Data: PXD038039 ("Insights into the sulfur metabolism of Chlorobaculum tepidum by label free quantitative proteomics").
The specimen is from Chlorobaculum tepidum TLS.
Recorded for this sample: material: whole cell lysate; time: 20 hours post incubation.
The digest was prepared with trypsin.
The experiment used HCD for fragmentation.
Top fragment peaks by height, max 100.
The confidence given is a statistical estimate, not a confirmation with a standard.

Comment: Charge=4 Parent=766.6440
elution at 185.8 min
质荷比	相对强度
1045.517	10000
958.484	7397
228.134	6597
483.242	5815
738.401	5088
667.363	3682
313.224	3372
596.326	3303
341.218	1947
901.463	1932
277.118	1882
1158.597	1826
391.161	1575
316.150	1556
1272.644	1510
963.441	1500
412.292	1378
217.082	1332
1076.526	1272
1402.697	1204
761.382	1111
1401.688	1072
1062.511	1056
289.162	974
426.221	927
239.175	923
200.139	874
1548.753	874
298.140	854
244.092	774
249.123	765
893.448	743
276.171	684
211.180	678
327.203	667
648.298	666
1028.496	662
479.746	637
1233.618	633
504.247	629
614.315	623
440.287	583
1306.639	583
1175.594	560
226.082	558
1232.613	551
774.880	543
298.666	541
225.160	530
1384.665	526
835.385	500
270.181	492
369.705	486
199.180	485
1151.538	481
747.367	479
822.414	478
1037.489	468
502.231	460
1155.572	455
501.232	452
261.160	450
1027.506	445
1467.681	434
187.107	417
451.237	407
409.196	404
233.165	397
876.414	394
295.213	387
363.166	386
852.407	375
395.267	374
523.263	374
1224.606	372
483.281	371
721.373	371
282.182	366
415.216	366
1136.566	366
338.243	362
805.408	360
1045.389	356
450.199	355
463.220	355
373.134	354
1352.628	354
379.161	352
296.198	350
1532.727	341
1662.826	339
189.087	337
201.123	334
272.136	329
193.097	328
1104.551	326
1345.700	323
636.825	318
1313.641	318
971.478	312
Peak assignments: y2+ +NR at 289.162; y3+ +H at 426.221; y4+ +G at 483.242; y5+ +I at 596.326; y5++ at 298.666; y6+ +A at 667.363; y7+ +A at 738.401; y7++ at 369.705; y8+ +Y at 901.463; y8++ at 451.237; y9+ +G at 958.484; y9++ at 479.746; y10+ +S at 1045.517; y10++ at 523.263; y11+ +L at 1158.597; y12+ +N at 1272.644; y12++ at 636.825; y13+ +E at 1401.688; y14+ +F at 1548.753; y14++ at 774.880; b3+ +GLG at 228.134; b4+ +L at 341.218; b5+ +V at 440.287; y2-NH3+ at 272.136; y3-NH3+ at 409.196; y10-H2O+ at 1027.506; y10-NH3+ at 1028.496; y13-NH3+ at 1384.665; y15-H2O++ at 822.414; a3+ at 200.139; a4+ at 313.224; a5+ at 412.292; internal VS at 187.107; internal SE-CO at 189.087; internal LS at 201.123; internal SE at 217.082; internal EN-H2O at 226.082; internal IF-CO at 233.165; internal EN at 244.092; internal FE-CO at 249.123; internal IF at 261.160; internal GLV at 270.181; internal FK at 276.171; internal FE at 277.118; internal VSE-H2O at 298.140; internal VSE at 316.150; internal GYAA at 363.166; internal DEQ at 373.134; internal SGYA at 379.161; internal FEN at 391.161; internal VSEV at 415.216; internal SEVF at 463.220; internal KDEQ at 501.232; internal IFEN at 504.247; y13+ 13C at 1402.697
Assignment: GLGLVSEVFKDEQIFENLSGYAAIGHNR
P(correct): 0.99
PTMs: none
Elemental formula: C137H211N37O43
Theoretical neutral mass: 3062.5461 Da
Measured neutral mass: 3062.547 Da
Order not shown by the fragments: G1-G3, S6-I14, N27-R28